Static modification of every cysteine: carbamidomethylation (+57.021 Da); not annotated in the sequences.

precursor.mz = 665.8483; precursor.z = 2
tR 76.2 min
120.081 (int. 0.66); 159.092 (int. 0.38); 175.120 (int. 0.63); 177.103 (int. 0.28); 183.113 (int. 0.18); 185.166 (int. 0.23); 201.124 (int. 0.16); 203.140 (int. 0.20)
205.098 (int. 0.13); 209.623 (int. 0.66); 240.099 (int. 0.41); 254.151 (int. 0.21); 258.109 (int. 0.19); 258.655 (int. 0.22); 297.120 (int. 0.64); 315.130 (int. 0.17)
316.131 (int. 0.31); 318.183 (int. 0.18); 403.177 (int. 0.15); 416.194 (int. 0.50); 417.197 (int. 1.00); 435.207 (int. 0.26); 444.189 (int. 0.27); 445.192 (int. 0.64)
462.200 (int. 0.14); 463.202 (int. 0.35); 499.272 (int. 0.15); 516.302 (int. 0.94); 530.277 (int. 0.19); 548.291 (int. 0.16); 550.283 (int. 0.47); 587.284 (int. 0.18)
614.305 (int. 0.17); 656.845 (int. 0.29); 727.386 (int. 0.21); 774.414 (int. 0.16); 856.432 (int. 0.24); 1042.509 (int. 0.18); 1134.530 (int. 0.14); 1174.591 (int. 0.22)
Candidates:
#1 LSAWEIDQGRR	confident, 99%
Monoisotopic mass: 1329.6789 Da
Bonds covered: 5 of 10
Protein match: Medium-chain specific acyl-CoA dehydrogenase, mitochondrial (Mcad, Q9VSA3)
Precursor neutral mass: 1329.682 Da
Fragment ions:
- 175.12: y1
- 516.30: y4
- 530.28: y8^2+
- 201.12: b2
- 587.28: b5
- 499.27: y4-17
- 614.31: y5-17
- 727.39: y6-17
- 856.43: y7-17
- 1042.51: y8-17
- 183.11: b2-18
- 254.15: b3-18
- 656.85: parent-18^2+
- 159.09: immonium W

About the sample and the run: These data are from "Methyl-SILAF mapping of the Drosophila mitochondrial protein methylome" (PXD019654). Organism: Drosophila melanogaster. The enzyme used for digestion was trypsin. The fragmentation method was HCD.